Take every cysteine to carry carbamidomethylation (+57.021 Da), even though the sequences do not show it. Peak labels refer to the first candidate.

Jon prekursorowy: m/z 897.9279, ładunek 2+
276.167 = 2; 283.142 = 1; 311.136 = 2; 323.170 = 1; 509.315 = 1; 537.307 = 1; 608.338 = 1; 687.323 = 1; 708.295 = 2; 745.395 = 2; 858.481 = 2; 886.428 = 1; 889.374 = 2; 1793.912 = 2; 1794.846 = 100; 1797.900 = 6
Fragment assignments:
mz,ion
276.167,y2
283.142,a2
311.136,b2
537.307,b4
608.338,b5
708.295,y6
745.395,b6
858.481,b7
1794.846,precursor
Possible sequences: {"YFILAHLNDADMDTR": "90%"}
Chemical formula: C79H119N21O25S | Share of listed intensity explained: 89% | Protein's organism: Akkermansia muciniphila | Order not fixed by the main ion series: Y1-F2, N8-D9, A10-D13, T14-R15

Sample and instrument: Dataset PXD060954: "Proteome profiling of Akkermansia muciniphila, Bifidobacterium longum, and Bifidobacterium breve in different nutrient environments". The sample material stems from Akkermansia muciniphila ATCC BAA-835. Sample conditions: strain: ATCC BAA-835; treatment: monoculture; medium: BHI base medium; material: cell pellet; time: 24 h. The proteins underwent trypsin digestion. What were the spectra measured on? timsTOF Pro.